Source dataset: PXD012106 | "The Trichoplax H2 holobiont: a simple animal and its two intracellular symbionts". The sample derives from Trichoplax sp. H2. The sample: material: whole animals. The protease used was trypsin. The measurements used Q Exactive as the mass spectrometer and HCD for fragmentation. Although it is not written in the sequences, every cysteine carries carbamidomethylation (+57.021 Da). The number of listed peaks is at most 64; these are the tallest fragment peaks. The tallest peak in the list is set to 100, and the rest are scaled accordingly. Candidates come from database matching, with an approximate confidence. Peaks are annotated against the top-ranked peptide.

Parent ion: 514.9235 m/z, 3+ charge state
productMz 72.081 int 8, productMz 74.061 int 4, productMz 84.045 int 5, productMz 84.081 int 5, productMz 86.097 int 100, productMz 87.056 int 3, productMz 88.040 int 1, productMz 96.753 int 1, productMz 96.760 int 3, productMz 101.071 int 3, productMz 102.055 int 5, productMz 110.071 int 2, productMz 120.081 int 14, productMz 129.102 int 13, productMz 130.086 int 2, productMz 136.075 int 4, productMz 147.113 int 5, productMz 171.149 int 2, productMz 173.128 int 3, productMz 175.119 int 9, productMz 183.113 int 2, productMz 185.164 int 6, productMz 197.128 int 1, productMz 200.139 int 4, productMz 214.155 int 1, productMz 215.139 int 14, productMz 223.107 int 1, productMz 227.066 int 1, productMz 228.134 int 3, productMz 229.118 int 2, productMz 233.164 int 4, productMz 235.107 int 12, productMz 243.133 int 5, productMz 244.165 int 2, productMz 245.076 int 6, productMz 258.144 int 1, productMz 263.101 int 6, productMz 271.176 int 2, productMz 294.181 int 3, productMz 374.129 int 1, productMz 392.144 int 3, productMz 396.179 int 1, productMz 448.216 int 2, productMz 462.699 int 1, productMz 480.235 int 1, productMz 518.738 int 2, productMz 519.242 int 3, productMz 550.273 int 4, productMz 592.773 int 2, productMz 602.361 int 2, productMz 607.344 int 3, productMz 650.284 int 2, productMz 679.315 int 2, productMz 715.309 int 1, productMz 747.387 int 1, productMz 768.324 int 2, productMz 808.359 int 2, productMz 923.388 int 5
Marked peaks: 147.113 y1, 74.061 y1²⁺, 294.181 y2, 607.344 y5, 448.216 y12³⁺, 768.324 b7, 129.102 y1-H2O, 130.086 y1-NH3, 183.113 b2-H2O, 173.128 a2, 229.118 int(LD), 84.045 Imm-E-H2O, 84.081 Imm-K-NH3, 86.097 Imm-L/I, 87.056 Imm-N, 88.040 Imm-D, 102.055 Imm-E, 110.071 Imm-H, 120.081 Imm-F
ID: SLDHSNNPAIAEFK (prob. 90%)
Modified residues: none; Neutral mass: 1541.749 Da; Stretches of unproven order: S1-L2, D3-N7, P8-A9, I10-E12
Further peaks fit a co-eluting peptide: IEDFIDEESCKR, charge 3, m/z 514.24; its peaks: 175.119 y1, 243.133 b2, 550.273 y4, 679.315 y5, 808.359 y6, 923.388 y7